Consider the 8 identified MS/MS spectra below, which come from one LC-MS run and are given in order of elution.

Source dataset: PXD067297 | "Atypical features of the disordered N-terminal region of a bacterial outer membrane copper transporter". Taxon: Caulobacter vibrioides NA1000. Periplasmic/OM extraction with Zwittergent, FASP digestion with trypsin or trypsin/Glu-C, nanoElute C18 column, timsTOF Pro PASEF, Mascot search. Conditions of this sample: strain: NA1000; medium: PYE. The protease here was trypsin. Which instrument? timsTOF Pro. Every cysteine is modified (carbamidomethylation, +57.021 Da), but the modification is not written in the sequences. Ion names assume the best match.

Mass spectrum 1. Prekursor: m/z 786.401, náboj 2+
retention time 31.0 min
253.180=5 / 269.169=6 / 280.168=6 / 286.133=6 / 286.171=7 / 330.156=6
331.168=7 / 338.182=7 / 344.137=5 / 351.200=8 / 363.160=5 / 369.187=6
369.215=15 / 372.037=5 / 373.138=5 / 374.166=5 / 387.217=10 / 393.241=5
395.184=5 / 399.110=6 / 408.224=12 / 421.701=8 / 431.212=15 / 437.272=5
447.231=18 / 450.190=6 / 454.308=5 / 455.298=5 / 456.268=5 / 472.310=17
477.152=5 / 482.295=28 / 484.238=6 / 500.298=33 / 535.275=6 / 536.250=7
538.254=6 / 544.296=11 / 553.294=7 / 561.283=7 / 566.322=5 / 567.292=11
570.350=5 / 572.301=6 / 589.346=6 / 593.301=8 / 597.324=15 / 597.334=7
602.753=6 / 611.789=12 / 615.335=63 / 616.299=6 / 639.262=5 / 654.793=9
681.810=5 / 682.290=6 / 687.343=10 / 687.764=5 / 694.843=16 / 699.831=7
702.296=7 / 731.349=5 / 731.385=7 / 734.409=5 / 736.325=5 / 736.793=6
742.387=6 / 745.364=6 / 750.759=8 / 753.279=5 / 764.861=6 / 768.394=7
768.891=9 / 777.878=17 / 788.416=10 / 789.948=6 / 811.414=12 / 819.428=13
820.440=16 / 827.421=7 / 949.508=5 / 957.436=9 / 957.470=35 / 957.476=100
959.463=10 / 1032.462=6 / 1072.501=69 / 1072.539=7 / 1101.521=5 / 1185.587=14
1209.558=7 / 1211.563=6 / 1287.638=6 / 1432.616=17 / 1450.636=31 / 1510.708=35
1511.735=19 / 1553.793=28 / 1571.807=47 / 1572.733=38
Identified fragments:
  447.23 y4
  561.28 y5 +N
  731.39 y7 +GL
  957.48 y9 +PE
  1072.50 y10 +D
  1185.59 y11 +L
  593.30 y11^2+
  286.17 b3 +ALT
  387.22 b4 +T
  500.30 b5 +L
  615.34 b6 +D
  742.39 y14-NH3^2+
  369.22 b4-H2O
  482.30 b5-H2O
  597.32 b6-H2O
  472.31 a5
  777.88 prec-NH3^2+
  1571.81 prec
  431.21 TTLD internal
Best candidate: ALTTLDPEGLNGTNR
ID confidence: confident, 99%
Other contenders: -
Modified residues: none; Elemental formula: C65H110N20O25; Theoretical neutral mass: 1570.7951 Da; Share of listed intensity explained: 41%; Bond coverage: 7 of 14; Protein: N-acetyl-gamma-glutamyl-phosphate reductase (argC, B8H555); Position in protein: 256-270

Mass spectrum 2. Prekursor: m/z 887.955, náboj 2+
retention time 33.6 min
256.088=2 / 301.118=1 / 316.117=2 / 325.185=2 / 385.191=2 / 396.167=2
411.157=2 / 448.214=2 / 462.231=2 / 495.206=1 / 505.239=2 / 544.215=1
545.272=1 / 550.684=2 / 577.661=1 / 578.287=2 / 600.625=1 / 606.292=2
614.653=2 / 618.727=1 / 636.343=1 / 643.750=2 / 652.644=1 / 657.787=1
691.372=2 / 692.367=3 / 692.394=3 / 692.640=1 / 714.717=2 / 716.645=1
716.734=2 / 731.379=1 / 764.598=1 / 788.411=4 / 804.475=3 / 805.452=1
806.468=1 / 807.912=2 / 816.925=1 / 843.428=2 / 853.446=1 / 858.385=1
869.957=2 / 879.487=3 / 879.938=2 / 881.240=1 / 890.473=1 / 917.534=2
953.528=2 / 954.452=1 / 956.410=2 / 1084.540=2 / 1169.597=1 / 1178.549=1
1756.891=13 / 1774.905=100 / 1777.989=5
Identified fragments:
  578.29 y6
  691.37 y7 +L
  917.53 y9 +LL
  788.41 y15^2+
  816.93 y16^2+ +G
  448.21 b5
  505.24 b6 +G
  606.29 b7 +T
  858.39 b9 +DH
  1084.54 b11 +LL
  807.91 y16-H2O^2+
  843.43 y17-H2O^2+
  1774.91 prec
Best candidate: AAGTFGTDHLLLTASGSR
ID confidence: fairly confident, 90%
Other contenders: -
Modified residues: none; Elemental formula: C76H123N23O26; Theoretical neutral mass: 1773.9010 Da; Share of listed intensity explained: 59%; Bond coverage: 8 of 17; Protein: Iron-regulated outer membrane virulence protein (CCNA_01196, A0A0H3C8V7); Position in protein: 162-179

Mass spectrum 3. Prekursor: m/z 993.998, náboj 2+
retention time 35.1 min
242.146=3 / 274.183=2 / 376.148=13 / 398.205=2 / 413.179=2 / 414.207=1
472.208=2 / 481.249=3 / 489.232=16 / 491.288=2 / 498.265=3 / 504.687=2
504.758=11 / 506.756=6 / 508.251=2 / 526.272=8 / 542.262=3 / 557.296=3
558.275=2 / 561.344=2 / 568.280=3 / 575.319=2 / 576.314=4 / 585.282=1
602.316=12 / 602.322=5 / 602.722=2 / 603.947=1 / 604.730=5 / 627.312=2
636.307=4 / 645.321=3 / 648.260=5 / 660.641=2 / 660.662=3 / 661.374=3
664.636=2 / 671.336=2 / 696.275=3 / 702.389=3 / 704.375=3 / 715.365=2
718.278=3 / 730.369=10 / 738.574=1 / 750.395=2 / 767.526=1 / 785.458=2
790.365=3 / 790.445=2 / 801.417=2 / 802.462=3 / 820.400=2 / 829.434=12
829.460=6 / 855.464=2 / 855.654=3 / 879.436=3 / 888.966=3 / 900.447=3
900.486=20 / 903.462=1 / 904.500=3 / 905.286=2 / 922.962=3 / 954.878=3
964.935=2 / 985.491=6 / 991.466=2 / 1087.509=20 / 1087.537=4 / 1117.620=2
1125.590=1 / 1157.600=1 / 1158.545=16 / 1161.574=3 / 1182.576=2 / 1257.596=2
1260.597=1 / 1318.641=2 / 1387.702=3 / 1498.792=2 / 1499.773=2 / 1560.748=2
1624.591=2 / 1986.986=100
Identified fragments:
  274.18 y2 +VR
  1087.51 y10
  1158.55 y11 +A
  1257.60 y12 +V
  376.15 b3 +DPY
  489.23 b4 +L
  602.32 b5 +I
  730.37 b6 +Q
  829.43 b7 +V
  900.49 b8 +A
  879.44 y16-NH3^2+
  985.49 prec-NH3^2+
  1986.99 prec
Best candidate: DPYLIQVAPSATNNNDVR
ID confidence: fairly confident, 90%
Other contenders: -
Modified residues: none; Elemental formula: C85H135N25O30; Theoretical neutral mass: 1985.9807 Da; Share of listed intensity explained: 54%; Bond coverage: 7 of 17; Protein: TonB-dependent receptor (CCNA_00451, A0A0H3C3S0); Position in protein: 934-951

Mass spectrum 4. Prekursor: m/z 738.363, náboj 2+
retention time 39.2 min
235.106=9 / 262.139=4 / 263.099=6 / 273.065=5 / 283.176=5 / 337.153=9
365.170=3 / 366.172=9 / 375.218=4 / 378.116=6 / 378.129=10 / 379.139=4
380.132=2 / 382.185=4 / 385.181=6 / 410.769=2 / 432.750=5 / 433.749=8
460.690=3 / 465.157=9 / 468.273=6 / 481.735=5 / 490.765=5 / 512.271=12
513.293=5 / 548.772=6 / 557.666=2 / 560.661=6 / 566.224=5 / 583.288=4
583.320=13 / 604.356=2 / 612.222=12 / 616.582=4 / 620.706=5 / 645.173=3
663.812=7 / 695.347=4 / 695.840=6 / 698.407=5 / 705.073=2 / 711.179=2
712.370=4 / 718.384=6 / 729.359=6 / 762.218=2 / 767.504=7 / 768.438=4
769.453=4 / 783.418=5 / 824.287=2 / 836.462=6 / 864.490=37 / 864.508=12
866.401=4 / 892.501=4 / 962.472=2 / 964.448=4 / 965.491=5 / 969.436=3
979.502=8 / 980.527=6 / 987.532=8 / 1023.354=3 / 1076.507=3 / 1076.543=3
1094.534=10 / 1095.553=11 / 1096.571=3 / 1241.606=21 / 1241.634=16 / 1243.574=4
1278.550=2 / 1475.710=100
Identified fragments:
  262.14 y2 +DK
  375.22 y3 +L
  512.27 y4 +H
  583.32 y5 +A
  864.49 y8 +PAL
  432.75 y8^2+
  979.50 y9 +D
  1094.53 y10 +D
  1241.61 y11 +F
  235.11 b2 +SF
  612.22 b5 +FDD
  964.45 b9
  962.47 y9-NH3
  1076.54 y10-H2O
  729.36 prec-H2O^2+
  1475.71 prec
  366.17 HLD internal
  378.13 FDD internal
Best candidate: SFFDDPALAHLDK
ID confidence: confident, 99%
Other contenders: -
Modified residues: none; Elemental formula: C68H98N16O21; Theoretical neutral mass: 1474.7092 Da; Share of listed intensity explained: 49%; Bond coverage: 8 of 12; Protein: TetR-family transcriptional regulator (CCNA_03296, A0A0H3CCR9); Position in protein: 147-159

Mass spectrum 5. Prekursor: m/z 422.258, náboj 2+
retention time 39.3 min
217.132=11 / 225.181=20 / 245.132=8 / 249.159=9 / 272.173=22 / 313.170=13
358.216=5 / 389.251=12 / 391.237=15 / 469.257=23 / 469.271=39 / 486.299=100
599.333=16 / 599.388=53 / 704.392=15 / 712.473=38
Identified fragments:
  389.25 y3 +TLR
  486.30 y4 +P
  599.39 y5 +L
  712.47 y6 +L
  245.13 b2 +ML
  358.22 b3 +L
Best candidate: MLLPTLR
ID confidence: confident, 99%
Other contenders: -
Modified residues: none; Elemental formula: C38H70N10O9S; Theoretical neutral mass: 842.5048 Da; Share of listed intensity explained: 54%; Bond coverage: 4 of 6; Protein: LysR-family transcriptional regulator (CCNA_03811, A0A0H3CCL0); Position in protein: 1-7

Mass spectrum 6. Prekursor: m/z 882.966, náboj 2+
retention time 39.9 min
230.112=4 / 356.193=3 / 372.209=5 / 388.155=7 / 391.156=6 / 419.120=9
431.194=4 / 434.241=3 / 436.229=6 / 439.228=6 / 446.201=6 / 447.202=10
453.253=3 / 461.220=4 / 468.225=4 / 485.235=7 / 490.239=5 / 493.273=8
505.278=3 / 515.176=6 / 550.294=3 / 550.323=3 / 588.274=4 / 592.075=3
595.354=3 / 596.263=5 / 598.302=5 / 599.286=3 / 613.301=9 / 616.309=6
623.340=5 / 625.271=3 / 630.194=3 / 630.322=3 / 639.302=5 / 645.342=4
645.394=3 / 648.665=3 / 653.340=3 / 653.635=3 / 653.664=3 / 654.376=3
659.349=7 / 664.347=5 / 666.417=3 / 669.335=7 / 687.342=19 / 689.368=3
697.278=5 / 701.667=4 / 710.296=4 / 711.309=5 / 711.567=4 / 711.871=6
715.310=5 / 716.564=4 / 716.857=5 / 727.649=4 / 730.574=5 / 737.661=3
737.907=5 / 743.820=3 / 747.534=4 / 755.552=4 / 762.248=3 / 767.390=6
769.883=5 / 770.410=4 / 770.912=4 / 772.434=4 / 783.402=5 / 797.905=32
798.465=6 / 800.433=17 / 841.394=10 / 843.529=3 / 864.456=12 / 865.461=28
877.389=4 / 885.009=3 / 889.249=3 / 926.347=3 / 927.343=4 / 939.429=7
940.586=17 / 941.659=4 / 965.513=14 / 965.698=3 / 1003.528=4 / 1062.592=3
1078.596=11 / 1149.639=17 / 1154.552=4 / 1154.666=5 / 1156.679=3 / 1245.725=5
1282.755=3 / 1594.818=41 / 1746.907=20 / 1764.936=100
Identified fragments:
  493.27 y4
  550.29 y5 +G
  664.35 y6 +N
  864.46 y8 +TV
  965.51 y9 +T
  1078.60 y10 +L
  1149.64 y11 +A
  1594.82 y15
  797.91 y15^2+
  453.25 b5
  616.31 b6 +Y
  687.34 b7 +A
  800.43 b8 +L
  711.87 y13-H2O^2+
  598.30 b6-H2O
  599.29 b6-NH3
  669.34 b7-H2O
  783.40 b8-NH3
  659.35 a7
  772.43 a8
  1764.94 prec
  446.20 GPQY internal
Best candidate: GLGPQYALTTVNGQAFK
ID confidence: confident, 99%
Other contenders: -
Modified residues: none; Elemental formula: C80H125N21O24; Theoretical neutral mass: 1763.9206 Da; Share of listed intensity explained: 46%; Bond coverage: 9 of 16; Protein: TonB-dependent receptor (CCNA_00573, A0A0H3C423); Position in protein: 145-161

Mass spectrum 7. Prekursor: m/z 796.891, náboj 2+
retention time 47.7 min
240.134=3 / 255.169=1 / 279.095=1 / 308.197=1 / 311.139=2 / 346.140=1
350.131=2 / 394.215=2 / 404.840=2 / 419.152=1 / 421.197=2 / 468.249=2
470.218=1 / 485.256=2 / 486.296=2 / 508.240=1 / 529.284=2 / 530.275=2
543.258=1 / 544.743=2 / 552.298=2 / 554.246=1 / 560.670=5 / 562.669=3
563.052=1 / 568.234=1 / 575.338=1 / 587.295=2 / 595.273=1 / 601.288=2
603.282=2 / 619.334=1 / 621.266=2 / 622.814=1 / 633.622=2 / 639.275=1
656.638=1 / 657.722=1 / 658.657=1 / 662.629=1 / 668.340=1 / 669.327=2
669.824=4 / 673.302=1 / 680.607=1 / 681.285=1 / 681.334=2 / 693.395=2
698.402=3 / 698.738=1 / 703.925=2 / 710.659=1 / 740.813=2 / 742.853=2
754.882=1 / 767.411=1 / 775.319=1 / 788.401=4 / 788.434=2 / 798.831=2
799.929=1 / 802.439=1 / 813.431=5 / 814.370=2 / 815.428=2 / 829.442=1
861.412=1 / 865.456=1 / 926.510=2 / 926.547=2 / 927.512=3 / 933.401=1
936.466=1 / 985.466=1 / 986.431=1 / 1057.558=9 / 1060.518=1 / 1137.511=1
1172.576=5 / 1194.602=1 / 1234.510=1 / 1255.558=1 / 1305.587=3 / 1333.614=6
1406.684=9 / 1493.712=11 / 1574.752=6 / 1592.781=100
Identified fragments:
  698.40 y6
  813.43 y7 +D
  926.51 y8 +L
  1057.56 y9 +M
  529.28 y9^2+
  1172.58 y10 +D
  1406.68 y12 +AY
  1493.71 y13 +S
  1234.51 b11
  1333.61 b12 +V
  240.13 b3-H2O
  1592.78 prec
Best candidate: VSAYDMLDHMAVLK
ID confidence: confident, 99%
Other contenders: -
Modified residues: none; Elemental formula: C70H113N17O21S2; Theoretical neutral mass: 1591.7738 Da; Share of listed intensity explained: 55%; Bond coverage: 9 of 13; Protein: ABC transporter ATP-binding protein (CCNA_03681, A0A0H3CDR3); Position in protein: 89-102

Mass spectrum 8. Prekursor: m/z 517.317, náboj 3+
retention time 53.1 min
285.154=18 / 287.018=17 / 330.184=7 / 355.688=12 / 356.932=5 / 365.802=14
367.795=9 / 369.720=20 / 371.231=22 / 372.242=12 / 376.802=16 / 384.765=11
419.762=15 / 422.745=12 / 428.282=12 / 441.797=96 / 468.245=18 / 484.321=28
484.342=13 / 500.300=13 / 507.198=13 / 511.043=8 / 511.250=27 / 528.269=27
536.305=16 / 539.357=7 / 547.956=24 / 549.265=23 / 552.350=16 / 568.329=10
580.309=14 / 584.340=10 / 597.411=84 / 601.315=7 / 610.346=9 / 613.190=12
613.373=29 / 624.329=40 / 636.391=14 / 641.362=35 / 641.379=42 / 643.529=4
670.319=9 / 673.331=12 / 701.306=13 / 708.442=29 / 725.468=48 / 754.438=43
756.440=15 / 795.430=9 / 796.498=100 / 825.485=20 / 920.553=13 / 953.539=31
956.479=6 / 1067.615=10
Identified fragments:
  484.32 y4
  597.41 y5 +I
  725.47 y6 +Q
  796.50 y7 +A
  528.27 b5
  641.36 b6 +L
  754.44 b7 +L
  825.49 b8 +A
  953.54 b9 +Q
  708.44 y6-NH3
  511.25 b5-NH3
  624.33 b6-NH3
  285.15 GNL internal
Best candidate: KLDGNLLAQILPVR
ID confidence: fairly confident, 90%
Other contenders: -
Modified residues: none; Elemental formula: C70H124N20O19; Theoretical neutral mass: 1548.9352 Da; Share of listed intensity explained: 44%; Bond coverage: 6 of 13; Protein: Outer membrane protein assembly factor BamA (bamA, A0A0H3C9L0); Position in protein: 294-307